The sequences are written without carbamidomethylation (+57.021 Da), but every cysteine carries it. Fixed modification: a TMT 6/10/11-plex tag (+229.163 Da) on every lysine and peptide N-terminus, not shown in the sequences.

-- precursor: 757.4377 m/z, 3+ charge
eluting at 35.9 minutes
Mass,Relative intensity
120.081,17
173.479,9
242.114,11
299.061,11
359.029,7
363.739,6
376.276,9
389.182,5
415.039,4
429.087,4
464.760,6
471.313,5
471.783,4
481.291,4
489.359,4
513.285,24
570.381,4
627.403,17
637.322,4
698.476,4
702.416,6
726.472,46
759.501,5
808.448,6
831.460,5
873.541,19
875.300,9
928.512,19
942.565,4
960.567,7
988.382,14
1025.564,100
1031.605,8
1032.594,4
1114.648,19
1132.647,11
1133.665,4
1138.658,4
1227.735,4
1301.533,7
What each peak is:
702.416: y6
831.460: y7
928.512: y8
464.760: y8^2+
1025.564: y9
513.285: y9^2+
1138.658: y10
471.313: b2
570.381: b3
627.403: b4
726.472: b5
873.541: b6
960.567: b7
1031.605: b8
1132.647: b9
942.565: b7-18
1114.648: b9-18
1227.735: b10-18
698.476: a5
637.322: internal PPEALE
120.081: imm. F
Proposed sequence: LQVGVFSATLPPEALEITR, probability 99%
Calculated monoisotopic mass: 2269.2885 Da; Error: +1.2 ppm; Share of listed intensity explained: 72%; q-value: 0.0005; Protein: RNA helicase (CHLRE_06g298650v5, A0A2K3DQS2); Location: 265-283; Protein's organism: Chlamydomonas reinhardtii; Precursor neutral mass: 2269.291 Da; Order not shown by the fragments: L1-Q2, A14-R19

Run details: Taxon: Chlamydomonas reinhardtii. Conditions of this sample: material: extracellular vesicles from culture medium. The sample was digested using trypsin. Recorded with HCD fragmentation (instrument: Orbitrap Fusion).